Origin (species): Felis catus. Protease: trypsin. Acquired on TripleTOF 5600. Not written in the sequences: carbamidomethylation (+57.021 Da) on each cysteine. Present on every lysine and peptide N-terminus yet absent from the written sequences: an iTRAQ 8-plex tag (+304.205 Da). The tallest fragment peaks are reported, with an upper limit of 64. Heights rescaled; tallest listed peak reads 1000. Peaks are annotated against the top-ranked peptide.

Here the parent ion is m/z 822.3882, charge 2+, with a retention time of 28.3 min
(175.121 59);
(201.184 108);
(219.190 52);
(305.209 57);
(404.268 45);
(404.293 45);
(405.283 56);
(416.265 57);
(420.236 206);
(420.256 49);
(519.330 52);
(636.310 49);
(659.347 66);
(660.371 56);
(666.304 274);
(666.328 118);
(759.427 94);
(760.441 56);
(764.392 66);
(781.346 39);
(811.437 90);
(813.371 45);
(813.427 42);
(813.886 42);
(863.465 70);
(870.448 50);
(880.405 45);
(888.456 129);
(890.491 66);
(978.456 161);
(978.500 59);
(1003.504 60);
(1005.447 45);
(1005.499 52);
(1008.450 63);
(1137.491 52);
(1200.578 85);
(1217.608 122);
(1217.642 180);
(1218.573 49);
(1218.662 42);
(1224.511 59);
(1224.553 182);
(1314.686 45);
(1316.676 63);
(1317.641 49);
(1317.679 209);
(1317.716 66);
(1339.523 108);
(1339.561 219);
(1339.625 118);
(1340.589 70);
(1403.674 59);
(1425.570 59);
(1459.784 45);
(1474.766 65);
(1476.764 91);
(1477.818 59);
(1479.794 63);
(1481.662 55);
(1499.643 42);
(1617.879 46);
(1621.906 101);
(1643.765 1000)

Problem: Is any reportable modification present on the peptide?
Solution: No reportable modification.

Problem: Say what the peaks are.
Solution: 175.121 -> y1 +R, 666.304 -> y5, 880.405 -> y7 +VD, 1008.450 -> y8 +Q, 1137.491 -> y9 +E, 1224.511 -> y10 +S, 420.236 -> b1 +D, 636.310 -> b3 +SE, 978.456 -> b6 +QVD, 813.371 -> prec-H2O(2+), 813.886 -> prec-NH3(2+), 305.209 -> cleaved tag

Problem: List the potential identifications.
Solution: DSEQVDSWMSR [confident, 99%]

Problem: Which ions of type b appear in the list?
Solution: b1, b3 and b6.

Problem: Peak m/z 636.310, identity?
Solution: The annotation at m/z 636.310 is b3, which stands for the first 3 residues (DSE), charge 1+.

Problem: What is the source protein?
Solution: Spectrin alpha, erythrocytic 1 (SPTA1, A0ABI7X200), residues 475 to 485.

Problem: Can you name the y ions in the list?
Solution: y1, y5, y7, y8, y9 and y10.